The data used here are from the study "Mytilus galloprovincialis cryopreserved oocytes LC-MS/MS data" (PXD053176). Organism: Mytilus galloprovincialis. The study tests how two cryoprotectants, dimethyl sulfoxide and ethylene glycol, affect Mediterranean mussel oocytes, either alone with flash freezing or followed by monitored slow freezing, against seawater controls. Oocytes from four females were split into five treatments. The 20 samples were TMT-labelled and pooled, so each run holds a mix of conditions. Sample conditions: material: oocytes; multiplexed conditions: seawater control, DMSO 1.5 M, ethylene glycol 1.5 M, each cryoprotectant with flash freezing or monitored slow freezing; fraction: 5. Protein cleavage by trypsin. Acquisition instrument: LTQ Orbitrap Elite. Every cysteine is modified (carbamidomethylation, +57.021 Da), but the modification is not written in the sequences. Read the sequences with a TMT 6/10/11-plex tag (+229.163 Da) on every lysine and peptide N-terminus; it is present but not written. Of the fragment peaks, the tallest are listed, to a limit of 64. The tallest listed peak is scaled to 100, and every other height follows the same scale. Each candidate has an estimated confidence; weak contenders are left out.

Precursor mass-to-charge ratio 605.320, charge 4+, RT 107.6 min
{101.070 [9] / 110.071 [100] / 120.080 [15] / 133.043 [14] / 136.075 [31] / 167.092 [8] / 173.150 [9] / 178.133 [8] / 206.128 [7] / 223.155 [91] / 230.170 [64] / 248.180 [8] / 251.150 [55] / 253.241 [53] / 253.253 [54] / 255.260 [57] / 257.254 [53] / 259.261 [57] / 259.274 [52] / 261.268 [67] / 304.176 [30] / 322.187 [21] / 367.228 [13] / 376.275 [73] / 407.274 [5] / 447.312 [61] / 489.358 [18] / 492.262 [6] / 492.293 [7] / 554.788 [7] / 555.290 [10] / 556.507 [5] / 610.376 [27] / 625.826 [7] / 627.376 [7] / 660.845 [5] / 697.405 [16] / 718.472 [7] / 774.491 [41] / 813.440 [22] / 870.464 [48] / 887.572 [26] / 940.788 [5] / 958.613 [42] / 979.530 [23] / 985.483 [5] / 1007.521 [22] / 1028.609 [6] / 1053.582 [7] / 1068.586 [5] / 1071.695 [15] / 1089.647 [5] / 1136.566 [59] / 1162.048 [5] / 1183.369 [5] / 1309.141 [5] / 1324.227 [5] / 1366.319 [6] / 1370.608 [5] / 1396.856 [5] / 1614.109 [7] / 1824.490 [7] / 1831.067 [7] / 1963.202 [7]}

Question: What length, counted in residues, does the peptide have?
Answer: It has 17 residues.

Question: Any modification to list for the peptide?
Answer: No, none.

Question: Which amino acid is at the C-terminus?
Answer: K (lysine).

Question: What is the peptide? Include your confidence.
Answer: HFLADGHEIALCQSYAK
Confidence: 99%

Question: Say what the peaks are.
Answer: 110.071 [H immonium], 376.275 [y1], 230.170 [tag ion], 447.312 [y2], 1136.566 [b8], 870.464 [b6], 136.075 [Y immonium], 610.376 [y3], 979.530 [a7], 813.440 [b5], 1007.521 [b7], 697.405 [y4], 120.080 [F immonium], 133.043 [C(cam) immonium], 367.228 [b1], 101.070 [Q immonium], 627.376 [b3], 985.483 [y6], 660.845 [b10++]

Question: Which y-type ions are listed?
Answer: y1, y2, y3, y4 and y6.